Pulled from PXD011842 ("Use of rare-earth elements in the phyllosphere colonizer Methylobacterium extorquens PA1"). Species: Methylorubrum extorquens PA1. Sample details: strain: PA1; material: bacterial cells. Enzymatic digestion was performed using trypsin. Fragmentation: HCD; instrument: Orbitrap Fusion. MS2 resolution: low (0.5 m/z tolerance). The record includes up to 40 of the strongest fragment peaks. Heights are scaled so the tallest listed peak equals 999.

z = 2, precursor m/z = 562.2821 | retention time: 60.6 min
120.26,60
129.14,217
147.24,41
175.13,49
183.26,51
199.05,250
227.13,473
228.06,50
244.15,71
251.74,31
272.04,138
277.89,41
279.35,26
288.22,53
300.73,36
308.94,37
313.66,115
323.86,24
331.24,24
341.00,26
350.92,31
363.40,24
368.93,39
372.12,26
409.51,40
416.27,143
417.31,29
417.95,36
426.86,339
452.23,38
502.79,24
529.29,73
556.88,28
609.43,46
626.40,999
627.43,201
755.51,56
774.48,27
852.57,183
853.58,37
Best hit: (pyro)-QC(cam)PEPIQLR [firm]
Modifications: cyclisation to pyroglutamate on the N-terminus and carbamidomethylation on C2
Calculated monoisotopic mass: 1122.5492 Da
Error: +0.4 ppm
Cleavages seen: 7 of 8
Protein's organism: Methylorubrum extorquens
Stretches of unproven order: Q1-C2
Fragment ions:
120.26,60 ?
129.14,217 ?
147.24,41 ?
175.13,49 y1
183.26,51 ?
199.05,250 ?
227.13,473 ?
228.06,50 ?
244.15,71 a2
251.74,31 ?
272.04,138 b2
277.89,41 ?
279.35,26 ?
288.22,53 y2
300.73,36 ?
308.94,37 ?
313.66,115 y5^2+
323.86,24 ?
331.24,24 ?
341.00,26 ?
350.92,31 ?
363.40,24 ?
368.93,39 ?
372.12,26 ?
409.51,40 ?
416.27,143 y3
417.31,29 y3 isotope
417.95,36 ?
426.86,339 y7^2+
452.23,38 ?
502.79,24 ?
529.29,73 y4
556.88,28 ?
609.43,46 y5-NH3
626.40,999 y5
627.43,201 y5 isotope
755.51,56 y6
774.48,27 ?
852.57,183 y7
853.58,37 y7 isotope